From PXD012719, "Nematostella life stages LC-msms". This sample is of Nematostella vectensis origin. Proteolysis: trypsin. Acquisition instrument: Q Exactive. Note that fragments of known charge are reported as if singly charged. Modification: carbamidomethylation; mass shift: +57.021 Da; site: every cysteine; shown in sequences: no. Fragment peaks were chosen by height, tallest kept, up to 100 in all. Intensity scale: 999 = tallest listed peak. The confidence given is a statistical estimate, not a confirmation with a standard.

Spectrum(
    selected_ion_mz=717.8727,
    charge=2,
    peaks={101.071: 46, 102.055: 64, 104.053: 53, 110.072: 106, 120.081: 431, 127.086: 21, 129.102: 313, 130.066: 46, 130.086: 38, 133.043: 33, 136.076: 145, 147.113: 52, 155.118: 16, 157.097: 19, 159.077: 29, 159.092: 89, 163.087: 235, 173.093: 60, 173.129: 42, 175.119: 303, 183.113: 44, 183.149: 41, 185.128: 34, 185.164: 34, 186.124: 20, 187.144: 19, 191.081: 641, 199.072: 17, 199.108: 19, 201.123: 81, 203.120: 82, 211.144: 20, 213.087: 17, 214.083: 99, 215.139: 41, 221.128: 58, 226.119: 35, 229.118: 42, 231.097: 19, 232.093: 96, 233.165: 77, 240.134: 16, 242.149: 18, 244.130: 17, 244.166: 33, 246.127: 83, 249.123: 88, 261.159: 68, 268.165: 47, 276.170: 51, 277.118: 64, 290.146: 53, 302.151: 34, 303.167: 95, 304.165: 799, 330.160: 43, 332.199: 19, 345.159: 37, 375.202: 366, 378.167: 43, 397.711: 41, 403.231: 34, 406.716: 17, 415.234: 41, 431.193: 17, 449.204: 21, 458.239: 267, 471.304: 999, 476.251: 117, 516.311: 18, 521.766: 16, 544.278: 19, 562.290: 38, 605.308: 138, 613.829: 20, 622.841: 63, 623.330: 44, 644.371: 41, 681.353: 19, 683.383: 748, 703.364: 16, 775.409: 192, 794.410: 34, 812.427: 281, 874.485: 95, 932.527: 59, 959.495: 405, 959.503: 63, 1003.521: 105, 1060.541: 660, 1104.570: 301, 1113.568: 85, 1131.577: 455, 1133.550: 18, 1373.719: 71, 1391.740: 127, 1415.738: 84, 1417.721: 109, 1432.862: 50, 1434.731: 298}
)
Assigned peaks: 175.119 (y1); 471.304 (y4); 683.383 (y6); 812.427 (y7); 406.716 (y7 2+); 959.495 (y8); 1060.541 (y9); 1131.577 (y10); 622.841 (y11 2+); 191.081 (b1); 304.165 (b2); 375.202 (b3); 476.251 (b4); 794.410 (y7-H2O); 397.711 (y7-H2O 2+); 521.766 (y9-H2O 2+); 1113.568 (y10-H2O); 613.829 (y11-H2O 2+); 458.239 (b4-H2O); 605.308 (b5-H2O); 163.087 (a1); 276.170 (a2); 1434.731 (precursor); 173.093 (int(AT)); 185.128 (int(LA)); 213.087 (int(PD)); 221.128 (int(TF-CO)); 249.123 (int(TF)); 277.118 (int(FE)); 378.167 (int(TFE)); 449.204 (int(ATFE)); 102.055 (imm. E); 120.081 (imm. F)
Best hit: [Carbamyl]-FLATFEPDPAKR (prob. 0.90)
Modified residues: carbamylation on the N-terminus | Elemental formula: C66H99N17O19 | Precursor mass error: +0.4 ppm | Bond coverage: 8 of 11 | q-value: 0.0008 | Observed mass: 1433.731 Da